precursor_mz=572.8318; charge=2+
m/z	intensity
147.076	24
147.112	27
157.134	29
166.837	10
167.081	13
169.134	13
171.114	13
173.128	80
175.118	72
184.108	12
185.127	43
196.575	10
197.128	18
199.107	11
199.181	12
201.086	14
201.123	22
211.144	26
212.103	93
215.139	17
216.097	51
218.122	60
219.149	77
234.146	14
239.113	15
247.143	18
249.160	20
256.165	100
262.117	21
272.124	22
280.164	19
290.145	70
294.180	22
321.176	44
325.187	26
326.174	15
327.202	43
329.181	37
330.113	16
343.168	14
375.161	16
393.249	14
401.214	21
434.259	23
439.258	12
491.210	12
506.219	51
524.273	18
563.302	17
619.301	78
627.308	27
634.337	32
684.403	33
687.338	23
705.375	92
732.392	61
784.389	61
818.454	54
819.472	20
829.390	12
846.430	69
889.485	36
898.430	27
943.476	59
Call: AALALAAEISSK
Conf.: 0.99
Could also be: -
Mods: none
Molecular formula: C50H89N13O17
Error: -0.8 ppm
Bond coverage: 9 of 11
Source protein: Delta(3,5)-Delta(2,4)-dienoyl-CoA isomerase, mitochondrial (ECH1, Q13011)
Protein positions: 256-267
Peak labels: 147.112 is y1 | 234.146 is y2 | 321.176 is y3 | 434.259 is y4 | 563.302 is y5 | 634.337 is y6 | 705.375 is y7 | 818.454 is y8 | 256.165 is b3 | 327.202 is b4 | 272.124 is int. AAE

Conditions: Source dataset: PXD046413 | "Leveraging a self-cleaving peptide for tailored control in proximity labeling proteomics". Taxon: Homo sapiens. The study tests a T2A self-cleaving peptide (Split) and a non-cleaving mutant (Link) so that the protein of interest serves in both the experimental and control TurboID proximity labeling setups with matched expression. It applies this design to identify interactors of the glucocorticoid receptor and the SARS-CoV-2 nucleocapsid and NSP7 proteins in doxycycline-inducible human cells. The sample: material: cells; extract: streptavidin pull-down of biotinylated proteins. Cleavage enzyme: trypsin. Instrument | Q Exactive HF. These are deconvoluted peaks, so an ion of higher charge, the precursor included, can appear at its 1+ m/z.